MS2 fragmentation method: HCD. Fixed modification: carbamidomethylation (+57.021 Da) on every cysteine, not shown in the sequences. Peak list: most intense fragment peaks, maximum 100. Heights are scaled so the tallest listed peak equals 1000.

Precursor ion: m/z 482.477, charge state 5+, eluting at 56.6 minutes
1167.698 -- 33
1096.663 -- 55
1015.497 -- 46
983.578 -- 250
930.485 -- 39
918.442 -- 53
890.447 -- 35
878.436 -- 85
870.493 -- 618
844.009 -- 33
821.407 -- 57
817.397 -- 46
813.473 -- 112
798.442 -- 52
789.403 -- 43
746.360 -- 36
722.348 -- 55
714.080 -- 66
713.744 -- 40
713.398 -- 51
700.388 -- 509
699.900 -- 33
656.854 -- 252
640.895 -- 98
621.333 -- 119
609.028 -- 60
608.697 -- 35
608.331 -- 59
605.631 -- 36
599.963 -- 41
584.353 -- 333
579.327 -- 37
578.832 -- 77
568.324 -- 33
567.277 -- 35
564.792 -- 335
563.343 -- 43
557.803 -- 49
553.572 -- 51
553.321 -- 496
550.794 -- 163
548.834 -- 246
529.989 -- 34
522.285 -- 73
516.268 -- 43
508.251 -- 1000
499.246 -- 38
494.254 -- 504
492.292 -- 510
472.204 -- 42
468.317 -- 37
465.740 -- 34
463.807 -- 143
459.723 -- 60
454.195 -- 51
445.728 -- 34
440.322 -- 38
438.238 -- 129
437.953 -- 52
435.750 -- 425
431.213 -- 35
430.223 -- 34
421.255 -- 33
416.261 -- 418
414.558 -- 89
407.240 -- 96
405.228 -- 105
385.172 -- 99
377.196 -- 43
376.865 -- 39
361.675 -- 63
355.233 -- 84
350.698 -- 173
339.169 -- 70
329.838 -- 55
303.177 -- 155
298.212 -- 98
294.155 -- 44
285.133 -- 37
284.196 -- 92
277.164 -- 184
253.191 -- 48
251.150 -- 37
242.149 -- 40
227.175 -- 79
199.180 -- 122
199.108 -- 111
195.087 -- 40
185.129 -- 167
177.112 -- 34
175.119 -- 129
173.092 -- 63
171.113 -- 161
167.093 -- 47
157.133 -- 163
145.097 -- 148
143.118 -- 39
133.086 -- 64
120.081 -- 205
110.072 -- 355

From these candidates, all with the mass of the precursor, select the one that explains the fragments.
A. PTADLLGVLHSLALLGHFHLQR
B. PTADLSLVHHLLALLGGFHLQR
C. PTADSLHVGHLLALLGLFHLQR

C, i.e. PTADSLHVGHLLALLGLFHLQR. Matched b and y fragment ions: 10 for A, 12 for B and 40 for C.

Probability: 99%
Identified fragments: 175.119 [y1] | 303.177 [y2] | 416.261 [y3] | 553.321 [y4] | 277.164 [y4^2] | 700.388 [y5] | 350.698 [y5^2] | 813.473 [y6] | 407.240 [y6^2] | 870.493 [y7] | 435.750 [y7^2] | 983.578 [y8] | 492.292 [y8^2] | 1096.663 [y9] | 548.834 [y9^2] | 1167.698 [y10] | 584.353 [y10^2] | 640.895 [y11^2] | 529.989 [y14^3] | 844.009 [y15^2] | 608.697 [y16^3] | 713.744 [y19^3] | 199.108 [b2] | 385.172 [b4] | 472.204 [b5] | 722.348 [b7] | 361.675 [b7^2] | 821.407 [b8] | 878.436 [b9] | 1015.497 [b10] | 508.251 [b10^2] | 339.169 [b10^3] | 564.792 [b11^2] | 376.865 [b11^3] | 621.333 [b12^2] | 414.558 [b12^3] | 656.854 [b13^2] | 438.238 [b13^3] | 713.398 [b14^2] | 798.442 [b16^2] | 454.195 [b5-18] | 567.277 [b6-18] | 499.246 [b10-18^2] | 171.113 [a2] | 242.149 [a3] | 145.097 [internal TA-28] | 157.133 [internal LA-28] | 167.093 [internal GH-28] | 173.092 [internal TA] | 185.129 [internal LA] | 195.087 [internal GH] | 199.180 [internal LL-28] | 227.175 [internal LL] | 251.150 [internal LH] | 284.196 [internal LLG] | 285.133 [internal FH] | 294.155 [internal HVG] | 298.212 [internal LLA] | 355.233 [internal ALLG] | 421.255 [internal GHLL] | 431.213 [internal HVGH] | 110.072 [imm. H] | 120.081 [imm. F] | 377.196 [b11^3 13C] | 609.028 [y16^3 13C] | 714.080 [y19^3 13C]